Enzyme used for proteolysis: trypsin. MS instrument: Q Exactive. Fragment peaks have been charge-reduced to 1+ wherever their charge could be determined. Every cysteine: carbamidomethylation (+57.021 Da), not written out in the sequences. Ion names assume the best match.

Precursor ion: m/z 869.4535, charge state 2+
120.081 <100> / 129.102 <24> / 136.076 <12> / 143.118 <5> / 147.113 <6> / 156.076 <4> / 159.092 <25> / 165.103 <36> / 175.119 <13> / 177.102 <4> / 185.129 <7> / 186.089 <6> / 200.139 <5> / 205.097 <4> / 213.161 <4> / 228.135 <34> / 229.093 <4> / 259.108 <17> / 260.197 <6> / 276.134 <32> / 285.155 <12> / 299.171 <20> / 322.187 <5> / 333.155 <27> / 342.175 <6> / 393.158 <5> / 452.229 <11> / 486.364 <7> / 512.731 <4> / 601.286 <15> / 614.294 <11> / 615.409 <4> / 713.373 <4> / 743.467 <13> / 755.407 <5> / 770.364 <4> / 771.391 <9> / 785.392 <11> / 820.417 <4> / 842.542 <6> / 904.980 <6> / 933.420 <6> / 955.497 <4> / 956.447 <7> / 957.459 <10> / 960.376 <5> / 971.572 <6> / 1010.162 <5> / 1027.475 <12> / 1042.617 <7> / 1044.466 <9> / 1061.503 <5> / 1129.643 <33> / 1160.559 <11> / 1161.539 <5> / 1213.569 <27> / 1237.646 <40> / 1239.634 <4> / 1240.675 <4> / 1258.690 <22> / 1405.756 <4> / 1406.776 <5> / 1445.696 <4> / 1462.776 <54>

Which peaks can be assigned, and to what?
147.113 y1 +K | 260.197 y2 +L | 486.364 y4 +LL | 615.409 y5 +E | 743.467 y6 +Q | 842.542 y7 +V | 971.572 y8 +E | 1042.617 y9 +A | 1129.643 y10 +S | 1258.690 y11 +E | 1405.756 y12 +F | 1462.776 y13 +G | 276.134 b2 +FQ | 333.155 b3 +G | 129.102 y1-H2O | 1240.675 y11-H2O | 259.108 b2-NH3 | 177.102 internal GF-CO | 200.139 internal VQ-CO | 205.097 internal GF | 228.135 internal VQ | 120.081 immonium F

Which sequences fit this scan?
FQGFESAEVQELLLK [confident, 99%]

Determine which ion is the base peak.
It is immonium F at m/z 120.081: the immonium ion of phenylalanine.